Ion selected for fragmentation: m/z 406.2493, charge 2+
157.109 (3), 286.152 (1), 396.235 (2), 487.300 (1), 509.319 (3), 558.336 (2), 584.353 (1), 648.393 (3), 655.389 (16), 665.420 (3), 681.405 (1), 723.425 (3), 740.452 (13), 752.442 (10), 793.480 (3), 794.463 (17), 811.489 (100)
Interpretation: RPAAIRQ, probability 0.55; else RPAALRGA, probability 0.25; else RPAIARGA, probability 0.10
Explained peaks for the leading candidate: parent = 811.489 | y6 = 655.389 | b6 = 665.420 | b5 = 509.319 | b6-NH3 = 648.393 | y5 = 558.336 | b4 = 396.235 | y2-NH3 = 286.152 | y4 = 487.300

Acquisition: Species sampled: Homo sapiens. Sample details: material: primary tumor tissue (large intestine); clinical group: mucinous adenocarcinoma; extract: HLA class I peptides (W6/32 immunoprecipitation). The peptides were measured without protease digestion. The instrument was Orbitrap Ascend.